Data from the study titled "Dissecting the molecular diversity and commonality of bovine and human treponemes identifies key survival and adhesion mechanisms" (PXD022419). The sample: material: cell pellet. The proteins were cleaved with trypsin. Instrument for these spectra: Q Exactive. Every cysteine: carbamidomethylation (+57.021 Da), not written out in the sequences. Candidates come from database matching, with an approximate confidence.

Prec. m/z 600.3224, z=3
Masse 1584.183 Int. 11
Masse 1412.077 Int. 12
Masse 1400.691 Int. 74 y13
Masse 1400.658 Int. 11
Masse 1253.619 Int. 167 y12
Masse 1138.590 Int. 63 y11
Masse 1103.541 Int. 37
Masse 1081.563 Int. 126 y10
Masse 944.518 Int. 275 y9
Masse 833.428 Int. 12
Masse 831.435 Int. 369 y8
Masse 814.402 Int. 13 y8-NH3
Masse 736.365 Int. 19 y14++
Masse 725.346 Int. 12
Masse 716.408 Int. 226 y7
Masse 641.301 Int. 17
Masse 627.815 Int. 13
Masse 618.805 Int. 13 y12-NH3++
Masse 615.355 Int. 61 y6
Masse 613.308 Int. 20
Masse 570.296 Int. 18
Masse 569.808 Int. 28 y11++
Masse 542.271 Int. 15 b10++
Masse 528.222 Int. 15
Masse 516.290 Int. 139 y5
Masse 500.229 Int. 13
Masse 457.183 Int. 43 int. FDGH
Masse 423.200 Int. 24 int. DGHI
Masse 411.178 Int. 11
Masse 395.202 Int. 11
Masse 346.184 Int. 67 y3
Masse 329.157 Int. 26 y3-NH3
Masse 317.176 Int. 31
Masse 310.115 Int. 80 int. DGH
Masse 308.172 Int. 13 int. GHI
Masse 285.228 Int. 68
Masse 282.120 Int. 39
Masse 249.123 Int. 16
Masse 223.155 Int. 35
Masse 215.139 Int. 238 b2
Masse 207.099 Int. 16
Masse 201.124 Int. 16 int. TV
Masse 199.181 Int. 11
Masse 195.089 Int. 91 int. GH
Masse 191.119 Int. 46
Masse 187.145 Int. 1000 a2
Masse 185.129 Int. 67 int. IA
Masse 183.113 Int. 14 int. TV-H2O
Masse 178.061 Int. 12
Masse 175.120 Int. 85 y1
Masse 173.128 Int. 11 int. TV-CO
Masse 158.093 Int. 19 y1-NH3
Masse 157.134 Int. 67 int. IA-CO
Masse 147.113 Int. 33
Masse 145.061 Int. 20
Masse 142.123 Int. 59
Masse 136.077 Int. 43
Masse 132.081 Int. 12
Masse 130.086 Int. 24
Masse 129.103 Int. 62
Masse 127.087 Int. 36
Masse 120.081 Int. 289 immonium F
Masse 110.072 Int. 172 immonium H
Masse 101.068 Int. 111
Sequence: TIIAFDGHIDTVGIGNR 99%
Molecular formula: C79H127N23O25; Precursor mass error: +4.5 ppm; Share of listed intensity explained: 81%; Bond coverage: 13 of 16; Measured neutral mass: 1797.945 Da